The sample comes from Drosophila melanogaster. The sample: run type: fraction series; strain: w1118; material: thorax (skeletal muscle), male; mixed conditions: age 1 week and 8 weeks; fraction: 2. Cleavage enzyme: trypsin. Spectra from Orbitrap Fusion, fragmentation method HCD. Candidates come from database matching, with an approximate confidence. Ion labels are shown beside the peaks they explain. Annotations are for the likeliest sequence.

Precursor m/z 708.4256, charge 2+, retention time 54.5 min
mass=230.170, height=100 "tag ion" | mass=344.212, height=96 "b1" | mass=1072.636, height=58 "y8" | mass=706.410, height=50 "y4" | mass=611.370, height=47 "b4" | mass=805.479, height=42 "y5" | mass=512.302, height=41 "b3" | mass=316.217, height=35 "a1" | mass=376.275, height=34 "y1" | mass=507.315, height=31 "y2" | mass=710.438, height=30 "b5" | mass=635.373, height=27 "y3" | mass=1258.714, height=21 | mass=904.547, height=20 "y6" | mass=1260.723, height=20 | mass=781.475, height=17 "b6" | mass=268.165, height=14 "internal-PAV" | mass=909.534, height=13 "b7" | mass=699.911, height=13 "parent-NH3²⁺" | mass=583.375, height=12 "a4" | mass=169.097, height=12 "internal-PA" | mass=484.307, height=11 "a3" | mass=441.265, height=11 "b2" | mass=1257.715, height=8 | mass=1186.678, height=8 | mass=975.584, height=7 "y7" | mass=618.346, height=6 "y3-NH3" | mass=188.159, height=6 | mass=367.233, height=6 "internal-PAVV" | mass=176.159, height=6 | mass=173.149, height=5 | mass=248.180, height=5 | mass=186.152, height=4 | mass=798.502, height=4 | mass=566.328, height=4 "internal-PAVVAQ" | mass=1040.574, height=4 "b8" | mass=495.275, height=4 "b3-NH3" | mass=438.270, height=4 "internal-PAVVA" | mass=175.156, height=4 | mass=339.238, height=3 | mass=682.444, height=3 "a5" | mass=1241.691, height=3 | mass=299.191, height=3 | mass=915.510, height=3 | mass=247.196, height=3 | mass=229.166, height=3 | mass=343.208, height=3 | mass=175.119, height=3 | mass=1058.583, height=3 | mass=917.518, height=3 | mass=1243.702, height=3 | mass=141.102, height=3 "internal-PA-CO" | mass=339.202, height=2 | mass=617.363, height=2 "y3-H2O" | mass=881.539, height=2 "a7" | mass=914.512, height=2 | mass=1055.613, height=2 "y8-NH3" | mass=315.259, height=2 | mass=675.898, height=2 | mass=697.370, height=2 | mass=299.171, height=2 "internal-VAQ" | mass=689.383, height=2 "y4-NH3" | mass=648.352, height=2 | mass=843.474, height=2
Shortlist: {"(+229.16)-NPAVVAQMK(+229.16)": "99%"}
Chemical formula: C57[13C]8H112N14[15N]2O16S
Cleavages seen: 8 of 8
Measured neutral mass: 1414.837 Da